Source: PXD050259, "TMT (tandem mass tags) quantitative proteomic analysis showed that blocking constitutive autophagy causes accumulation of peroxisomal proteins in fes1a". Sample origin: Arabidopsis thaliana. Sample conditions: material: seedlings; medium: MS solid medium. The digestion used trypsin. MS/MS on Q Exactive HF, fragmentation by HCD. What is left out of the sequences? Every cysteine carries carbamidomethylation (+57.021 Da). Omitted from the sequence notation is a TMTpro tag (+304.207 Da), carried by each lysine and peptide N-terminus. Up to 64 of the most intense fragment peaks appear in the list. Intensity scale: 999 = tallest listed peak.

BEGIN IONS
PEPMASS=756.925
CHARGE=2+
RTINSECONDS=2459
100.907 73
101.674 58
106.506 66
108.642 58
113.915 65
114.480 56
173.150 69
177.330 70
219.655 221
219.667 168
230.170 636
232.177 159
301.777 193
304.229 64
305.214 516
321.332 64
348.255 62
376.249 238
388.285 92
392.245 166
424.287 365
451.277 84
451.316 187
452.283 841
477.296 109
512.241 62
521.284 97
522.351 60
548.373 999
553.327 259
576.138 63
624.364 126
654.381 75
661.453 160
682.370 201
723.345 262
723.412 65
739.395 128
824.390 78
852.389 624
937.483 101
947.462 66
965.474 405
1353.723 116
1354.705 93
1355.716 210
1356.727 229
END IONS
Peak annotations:
y1: 451.32
y2: 548.37
y3: 661.45
b1: 392.25
b2: 521.28
b4: 723.35
b5: 852.39
b6: 965.47
b6-H2O: 947.46
a5: 824.39
cleaved tag: 305.21
Assignment: SESDELPK
ID confidence: 99%
Other contenders: none
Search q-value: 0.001
Observed mass: 1511.835 Da